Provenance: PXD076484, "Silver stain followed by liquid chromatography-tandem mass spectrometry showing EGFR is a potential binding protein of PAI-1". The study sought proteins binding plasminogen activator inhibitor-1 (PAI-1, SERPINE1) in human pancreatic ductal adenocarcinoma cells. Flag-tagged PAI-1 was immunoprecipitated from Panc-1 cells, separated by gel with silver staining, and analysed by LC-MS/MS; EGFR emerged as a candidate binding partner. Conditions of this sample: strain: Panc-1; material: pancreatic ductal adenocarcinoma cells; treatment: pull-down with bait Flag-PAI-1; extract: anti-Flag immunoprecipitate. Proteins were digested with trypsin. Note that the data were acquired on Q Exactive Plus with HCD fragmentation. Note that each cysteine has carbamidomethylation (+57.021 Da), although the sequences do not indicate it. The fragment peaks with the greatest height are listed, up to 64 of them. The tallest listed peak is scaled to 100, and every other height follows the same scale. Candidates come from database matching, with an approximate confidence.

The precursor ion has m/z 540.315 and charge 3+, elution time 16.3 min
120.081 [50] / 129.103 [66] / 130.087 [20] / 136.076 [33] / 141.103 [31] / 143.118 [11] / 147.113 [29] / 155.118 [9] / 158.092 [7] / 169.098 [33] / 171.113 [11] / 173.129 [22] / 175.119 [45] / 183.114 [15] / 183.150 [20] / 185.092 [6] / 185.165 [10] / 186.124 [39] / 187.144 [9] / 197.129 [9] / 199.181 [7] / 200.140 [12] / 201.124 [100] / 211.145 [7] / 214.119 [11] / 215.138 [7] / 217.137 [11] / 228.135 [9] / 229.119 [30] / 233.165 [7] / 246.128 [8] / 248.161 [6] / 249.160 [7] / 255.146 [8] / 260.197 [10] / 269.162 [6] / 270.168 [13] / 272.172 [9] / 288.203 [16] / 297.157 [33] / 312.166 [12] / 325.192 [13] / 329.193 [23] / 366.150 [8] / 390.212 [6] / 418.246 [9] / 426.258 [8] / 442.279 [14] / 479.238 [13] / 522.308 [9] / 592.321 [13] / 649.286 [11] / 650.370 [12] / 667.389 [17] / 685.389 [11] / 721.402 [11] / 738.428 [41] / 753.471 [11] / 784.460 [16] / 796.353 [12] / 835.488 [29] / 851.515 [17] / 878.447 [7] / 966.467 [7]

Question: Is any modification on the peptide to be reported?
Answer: Yes. Modification(s): deamidation on N6.

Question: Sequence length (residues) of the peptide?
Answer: It has 16 residues.

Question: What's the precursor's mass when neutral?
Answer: Multiplying (m/z − 1.00728) by 3 gives a neutral mass of 1617.923 Da.

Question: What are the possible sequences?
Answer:
1) AKVTLN[Deamidated]GVPAQPLGPR [90%]

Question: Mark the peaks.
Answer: {"b3-H2O^2": 141.10, "y1-NH3": 158.09, "y1": 175.12, "b2-NH3": 183.11, "b2": 200.14, "y2-NH3": 255.15, "y5^2": 270.17, "y2": 272.17, "int(PAQ)": 297.16, "y3-NH3": 312.17, "y3": 329.19, "y8^2": 418.25, "y4": 442.28, "y5-NH3": 522.31, "y6-NH3": 650.37, "y6": 667.39, "b7": 685.39, "y7-NH3": 721.40, "y7": 738.43, "b8": 784.46, "y8": 835.49}

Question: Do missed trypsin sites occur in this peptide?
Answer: 1 found, after K2.

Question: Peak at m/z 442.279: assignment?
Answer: The signal at m/z 442.279 corresponds to y4, namely the last 4 residues (LGPR), charge 1+.

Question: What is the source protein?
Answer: Intercellular adhesion molecule 1 (ICAM1, P05362), residues 338 to 353.